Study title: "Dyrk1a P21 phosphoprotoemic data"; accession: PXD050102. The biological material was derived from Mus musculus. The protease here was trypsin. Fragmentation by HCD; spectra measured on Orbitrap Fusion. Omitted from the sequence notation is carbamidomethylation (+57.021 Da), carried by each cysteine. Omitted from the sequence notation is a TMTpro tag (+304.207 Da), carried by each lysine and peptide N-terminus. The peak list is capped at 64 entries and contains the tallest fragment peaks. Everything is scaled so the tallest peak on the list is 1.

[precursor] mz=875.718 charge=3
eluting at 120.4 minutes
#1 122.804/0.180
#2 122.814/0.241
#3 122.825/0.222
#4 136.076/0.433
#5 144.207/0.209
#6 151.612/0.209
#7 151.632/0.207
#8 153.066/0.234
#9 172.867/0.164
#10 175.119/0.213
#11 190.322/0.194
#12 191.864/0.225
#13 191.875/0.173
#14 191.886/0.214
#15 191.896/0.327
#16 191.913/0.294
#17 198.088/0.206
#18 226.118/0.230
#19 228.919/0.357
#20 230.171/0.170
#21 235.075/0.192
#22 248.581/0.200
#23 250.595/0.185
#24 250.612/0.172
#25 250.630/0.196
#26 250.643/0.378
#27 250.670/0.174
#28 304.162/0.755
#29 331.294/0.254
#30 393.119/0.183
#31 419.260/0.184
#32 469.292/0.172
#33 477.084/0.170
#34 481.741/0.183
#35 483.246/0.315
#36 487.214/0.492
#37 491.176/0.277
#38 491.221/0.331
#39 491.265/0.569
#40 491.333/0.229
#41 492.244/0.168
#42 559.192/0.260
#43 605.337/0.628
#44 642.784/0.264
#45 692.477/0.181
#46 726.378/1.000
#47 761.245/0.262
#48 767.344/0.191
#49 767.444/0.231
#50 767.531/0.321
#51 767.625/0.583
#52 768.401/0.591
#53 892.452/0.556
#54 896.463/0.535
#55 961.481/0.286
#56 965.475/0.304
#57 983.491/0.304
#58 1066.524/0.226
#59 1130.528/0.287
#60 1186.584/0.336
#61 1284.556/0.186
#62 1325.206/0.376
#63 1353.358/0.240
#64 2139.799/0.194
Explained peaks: 175.12 [y1], 304.16 [y2], 726.38 [y6], 419.26 [b1], 605.34 [b2], 768.40 [b3], 896.46 [b4], 983.49 [b5], 1130.53 [b6], 892.45 [y8-H3PO4], 1284.56 [y11-H3PO4], 642.78 [y11-H3PO4++], 965.48 [b5-H2O], 1066.52 [b6-CH4SO], 393.12 [internal PQS(ph)], 136.08 [imm Y]
Top candidate: NWYQSM(ox)IPQS(ph)PS(ph)PPLDER
ID confidence: near certain
Elemental formula: C103[13C]7H168N26[15N]2O40P2S
Intensity explained: 35%
Protein: Phosphodiesterase (Pde4b, B1AWC9)
Protein positions: 650-667
Residues the ladder does not order: I7-S12, P13-D16